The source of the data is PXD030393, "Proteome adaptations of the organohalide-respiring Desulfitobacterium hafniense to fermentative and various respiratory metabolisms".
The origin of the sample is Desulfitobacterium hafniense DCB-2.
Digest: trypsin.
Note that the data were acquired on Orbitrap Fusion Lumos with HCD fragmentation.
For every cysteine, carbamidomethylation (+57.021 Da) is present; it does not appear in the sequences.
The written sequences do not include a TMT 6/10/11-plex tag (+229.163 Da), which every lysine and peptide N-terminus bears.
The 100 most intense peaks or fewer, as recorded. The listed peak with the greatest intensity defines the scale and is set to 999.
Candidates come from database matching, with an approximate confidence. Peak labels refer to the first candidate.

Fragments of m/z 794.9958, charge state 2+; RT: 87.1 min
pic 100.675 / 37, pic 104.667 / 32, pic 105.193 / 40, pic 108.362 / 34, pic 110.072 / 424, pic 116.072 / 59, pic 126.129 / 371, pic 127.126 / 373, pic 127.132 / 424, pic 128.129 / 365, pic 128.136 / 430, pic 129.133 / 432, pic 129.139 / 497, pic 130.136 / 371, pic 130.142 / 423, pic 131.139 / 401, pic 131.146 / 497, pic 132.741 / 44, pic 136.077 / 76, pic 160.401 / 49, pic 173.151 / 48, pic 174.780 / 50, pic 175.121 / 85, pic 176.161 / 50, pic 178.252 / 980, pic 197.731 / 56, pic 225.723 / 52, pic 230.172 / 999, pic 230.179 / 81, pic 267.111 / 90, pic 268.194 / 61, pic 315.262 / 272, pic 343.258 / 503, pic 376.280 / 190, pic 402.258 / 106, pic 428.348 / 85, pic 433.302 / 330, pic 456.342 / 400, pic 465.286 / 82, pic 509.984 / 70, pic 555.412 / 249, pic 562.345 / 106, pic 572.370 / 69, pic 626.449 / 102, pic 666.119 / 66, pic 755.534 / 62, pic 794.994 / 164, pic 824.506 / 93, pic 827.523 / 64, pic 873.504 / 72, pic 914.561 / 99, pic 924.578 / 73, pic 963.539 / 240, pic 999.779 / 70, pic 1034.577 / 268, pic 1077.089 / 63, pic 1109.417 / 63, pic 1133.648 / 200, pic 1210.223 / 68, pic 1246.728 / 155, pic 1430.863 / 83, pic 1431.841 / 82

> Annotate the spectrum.
376.280 -> y1+ | 433.302 -> y2+ | 562.345 -> y3+ | 963.539 -> y8+ | 1034.577 -> y9+ | 1133.648 -> y10+ | 1246.728 -> y11+ | 343.258 -> b1+ | 456.342 -> b2+ | 555.412 -> b3+ | 626.449 -> b4+ | 827.523 -> b7+ | 914.561 -> b8+ | 315.262 -> a1+ | 428.348 -> a2+ | 794.994 -> precursor++ | 230.172 -> intact tag | 126.129 -> reporter | 127.126 -> reporter | 127.132 -> reporter | 128.129 -> reporter | 128.136 -> reporter | 129.133 -> reporter | 129.139 -> reporter | 130.136 -> reporter | 130.142 -> reporter | 131.139 -> reporter | 131.146 -> reporter

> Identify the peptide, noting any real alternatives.
IIVAGGSSLEGK
Certainty: very high